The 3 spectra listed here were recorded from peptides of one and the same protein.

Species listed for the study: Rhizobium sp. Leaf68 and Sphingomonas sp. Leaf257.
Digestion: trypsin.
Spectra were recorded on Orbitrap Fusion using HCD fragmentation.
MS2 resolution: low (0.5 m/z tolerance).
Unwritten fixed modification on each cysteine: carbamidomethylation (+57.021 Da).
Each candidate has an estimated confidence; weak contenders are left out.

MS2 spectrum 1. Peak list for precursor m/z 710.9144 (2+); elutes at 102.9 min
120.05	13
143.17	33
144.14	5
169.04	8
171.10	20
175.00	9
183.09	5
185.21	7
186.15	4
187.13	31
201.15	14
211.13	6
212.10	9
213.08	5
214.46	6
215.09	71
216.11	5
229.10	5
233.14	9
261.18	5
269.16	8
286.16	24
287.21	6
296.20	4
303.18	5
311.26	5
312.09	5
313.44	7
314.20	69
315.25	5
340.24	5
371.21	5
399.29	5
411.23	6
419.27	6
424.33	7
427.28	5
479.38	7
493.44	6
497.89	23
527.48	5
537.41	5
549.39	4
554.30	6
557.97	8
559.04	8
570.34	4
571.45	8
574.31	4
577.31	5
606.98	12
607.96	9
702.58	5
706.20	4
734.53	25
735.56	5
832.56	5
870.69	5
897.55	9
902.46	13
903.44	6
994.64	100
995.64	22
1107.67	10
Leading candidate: DVVLPYYIAIVR
Match confidence: 0.99
Interpreted peaks: 175.00 is y1 +R; 571.45 is y5; 734.53 is y6 +Y; 897.55 is y7 +Y; 994.64 is y8 +P; 497.89 is y8(2+); 1107.67 is y9 +L; 215.09 is b2 +DV; 314.20 is b3 +V; 427.28 is b4 +L; 296.20 is b3-18; 832.56 is b7-18; 187.13 is a2; 286.16 is a3; 399.29 is a4; 735.56 is y6 M+1; 995.64 is y8 M+1

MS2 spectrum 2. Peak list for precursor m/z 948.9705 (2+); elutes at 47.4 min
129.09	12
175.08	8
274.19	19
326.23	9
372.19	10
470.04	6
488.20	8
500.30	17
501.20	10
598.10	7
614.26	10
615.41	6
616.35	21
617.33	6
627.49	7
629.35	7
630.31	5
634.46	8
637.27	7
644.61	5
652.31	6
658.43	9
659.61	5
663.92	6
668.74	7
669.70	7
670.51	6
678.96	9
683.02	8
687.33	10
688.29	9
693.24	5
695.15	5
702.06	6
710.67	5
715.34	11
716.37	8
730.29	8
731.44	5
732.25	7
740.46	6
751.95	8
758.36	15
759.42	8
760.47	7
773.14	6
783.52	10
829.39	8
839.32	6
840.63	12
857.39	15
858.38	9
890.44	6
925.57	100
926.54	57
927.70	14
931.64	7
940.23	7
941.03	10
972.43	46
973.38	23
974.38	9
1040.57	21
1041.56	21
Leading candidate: KAGDEDAAVDPLTNPEVR
Match confidence: 0.99
Interpreted peaks: 175.08 is y1 +R; 274.19 is y2 +V; 500.30 is y4 +PE; 614.26 is y5 +N; 715.34 is y6 +T; 925.57 is y8 +PL; 1040.57 is y9 +D; 372.19 is b4; 501.20 is b5 +E; 616.35 is b6 +D; 687.33 is b7 +A; 758.36 is b8 +A; 857.39 is b9 +V; 972.43 is b10 +D; 840.63 is y16-18(2+); 740.46 is b8-18; 839.32 is b9-18; 730.29 is a8; 829.39 is a9; 617.33 is b6 M+1; 759.42 is b8 M+1; 858.38 is b9 M+1; 926.54 is y8 M+1; 973.38 is b10 M+1

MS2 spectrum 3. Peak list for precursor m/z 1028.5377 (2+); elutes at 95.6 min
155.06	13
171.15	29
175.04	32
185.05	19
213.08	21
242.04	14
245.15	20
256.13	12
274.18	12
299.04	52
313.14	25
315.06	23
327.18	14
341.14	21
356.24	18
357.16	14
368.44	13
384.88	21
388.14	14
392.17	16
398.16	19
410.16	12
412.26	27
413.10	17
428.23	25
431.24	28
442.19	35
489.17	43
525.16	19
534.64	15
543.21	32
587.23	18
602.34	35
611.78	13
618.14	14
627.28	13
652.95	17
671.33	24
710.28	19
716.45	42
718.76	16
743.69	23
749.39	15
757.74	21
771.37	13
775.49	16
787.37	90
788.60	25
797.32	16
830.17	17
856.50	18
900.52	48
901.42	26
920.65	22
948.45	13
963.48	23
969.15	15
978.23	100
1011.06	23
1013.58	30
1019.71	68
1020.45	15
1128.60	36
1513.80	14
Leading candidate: TPGATDQGSIDLIANLTNVR
Match confidence: 0.99
Interpreted peaks: 175.04 is y1 +R; 274.18 is y2 +V; 388.14 is y3 +N; 489.17 is y4 +T; 602.34 is y5 +L; 716.45 is y6 +N; 787.37 is y7 +A; 900.52 is y8 +I; 1013.58 is y9 +L; 1128.60 is y10 +D; 1513.80 is y14; 978.23 is y19(2+); 256.13 is b3 +TPG; 327.18 is b4 +A; 428.23 is b5 +T; 543.21 is b6 +D; 671.33 is b7 +Q; 920.65 is y18-18(2+); 969.15 is y19-18(2+); 410.16 is b5-18; 525.16 is b6-18; 710.28 is b8-18; 797.32 is b9-18; 171.15 is a2; 1019.71 is prec-18(2+); 901.42 is y8 M+1

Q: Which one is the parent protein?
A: Lipoprotein (N4G62_15235, A0ABU5LTX6, Sphingomonas sanguinis).

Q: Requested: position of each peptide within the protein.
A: TPGATDQGSIDLIANLTNVR (54-73), DVVLPYYIAIVR (103-114), KAGDEDAAVDPLTNPEVR (168-185).

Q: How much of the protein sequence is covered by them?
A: Residue count: 50 covered of 212 total (24%).